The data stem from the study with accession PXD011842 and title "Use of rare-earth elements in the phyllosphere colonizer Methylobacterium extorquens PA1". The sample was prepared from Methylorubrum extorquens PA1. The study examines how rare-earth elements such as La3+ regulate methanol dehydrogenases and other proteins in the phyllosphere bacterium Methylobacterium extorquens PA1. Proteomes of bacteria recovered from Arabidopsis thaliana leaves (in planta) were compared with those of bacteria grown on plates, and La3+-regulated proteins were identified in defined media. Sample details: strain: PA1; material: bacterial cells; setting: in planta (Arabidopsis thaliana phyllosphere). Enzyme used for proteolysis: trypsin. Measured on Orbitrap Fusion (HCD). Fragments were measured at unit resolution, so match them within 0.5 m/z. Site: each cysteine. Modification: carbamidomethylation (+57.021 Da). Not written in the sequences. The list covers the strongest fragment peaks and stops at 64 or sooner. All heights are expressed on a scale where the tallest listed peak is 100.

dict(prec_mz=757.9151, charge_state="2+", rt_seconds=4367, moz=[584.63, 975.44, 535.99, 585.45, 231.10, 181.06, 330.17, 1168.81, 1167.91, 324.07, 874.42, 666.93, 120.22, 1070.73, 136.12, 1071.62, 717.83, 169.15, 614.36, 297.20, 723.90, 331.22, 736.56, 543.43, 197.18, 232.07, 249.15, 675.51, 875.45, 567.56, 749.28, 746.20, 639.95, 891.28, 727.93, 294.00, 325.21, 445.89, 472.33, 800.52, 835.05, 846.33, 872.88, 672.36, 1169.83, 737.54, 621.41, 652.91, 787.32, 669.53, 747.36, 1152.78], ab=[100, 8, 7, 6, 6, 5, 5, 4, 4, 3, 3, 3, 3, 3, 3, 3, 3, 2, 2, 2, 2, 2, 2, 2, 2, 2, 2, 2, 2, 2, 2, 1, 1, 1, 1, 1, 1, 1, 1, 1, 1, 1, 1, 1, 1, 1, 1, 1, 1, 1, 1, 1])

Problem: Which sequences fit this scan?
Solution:
1) FTVPPVSDEALIAR - 0.99

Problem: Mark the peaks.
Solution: y8 = 874.42, y10 = 1070.73, y10²⁺ = 535.99, y11 = 1167.91, y11²⁺ = 584.63, b2-H2O = 231.10, b3-H2O = 330.17, y8 M+1 = 875.45

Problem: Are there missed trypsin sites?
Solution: It has none.

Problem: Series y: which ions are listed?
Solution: y8, y10 and y11.

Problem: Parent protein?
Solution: Alpha/beta hydrolase (KEC54_17330, A0AAX3W9T6), residues 181 to 194; number of other genes with the same peptide: 1.